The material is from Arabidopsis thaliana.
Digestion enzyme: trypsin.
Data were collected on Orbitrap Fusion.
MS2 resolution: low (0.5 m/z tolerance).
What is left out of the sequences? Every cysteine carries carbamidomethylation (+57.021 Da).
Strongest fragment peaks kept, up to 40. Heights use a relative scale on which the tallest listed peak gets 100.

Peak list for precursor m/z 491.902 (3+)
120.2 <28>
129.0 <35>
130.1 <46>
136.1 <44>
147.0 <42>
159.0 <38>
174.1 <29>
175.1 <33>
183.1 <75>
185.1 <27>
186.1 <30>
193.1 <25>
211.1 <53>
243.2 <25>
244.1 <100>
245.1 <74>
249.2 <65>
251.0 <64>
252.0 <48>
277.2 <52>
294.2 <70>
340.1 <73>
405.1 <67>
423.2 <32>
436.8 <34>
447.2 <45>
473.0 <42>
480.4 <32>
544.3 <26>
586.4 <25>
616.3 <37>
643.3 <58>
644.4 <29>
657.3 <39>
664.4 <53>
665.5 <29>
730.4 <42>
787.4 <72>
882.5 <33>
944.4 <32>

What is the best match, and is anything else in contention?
{"FEPLEAGSGYEFK": "almost certain"}

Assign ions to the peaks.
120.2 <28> immonium F
129.0 <35> y1-H2O
130.1 <46> unassigned
136.1 <44> immonium Y
147.0 <42> y1
159.0 <38> unassigned
174.1 <29> unassigned
175.1 <33> unassigned
183.1 <75> unassigned
185.1 <27> unassigned
186.1 <30> unassigned
193.1 <25> unassigned
211.1 <53> unassigned
243.2 <25> unassigned
244.1 <100> unassigned
245.1 <74> unassigned
249.2 <65> a2
251.0 <64> unassigned
252.0 <48> unassigned
277.2 <52> b2
294.2 <70> y2
340.1 <73> unassigned
405.1 <67> unassigned
423.2 <32> y3
436.8 <34> unassigned
447.2 <45> unassigned
473.0 <42> unassigned
480.4 <32> unassigned
544.3 <26> unassigned
586.4 <25> y4
616.3 <37> b5
643.3 <58> y5
644.4 <29> y5 13C
657.3 <39> unassigned
664.4 <53> unassigned
665.5 <29> unassigned
730.4 <42> y6
787.4 <72> y7
882.5 <33> unassigned
944.4 <32> unassigned

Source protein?
Elongation factor G, chloroplastic (CPEFG, Q9SI75), residues 600 to 612 (shared; other genes: 3).

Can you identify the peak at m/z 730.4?
Identity of m/z 730.4: y6 - the last 6 residues (SGYEFK), charge 1+.

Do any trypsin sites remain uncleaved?
No missed cleavages.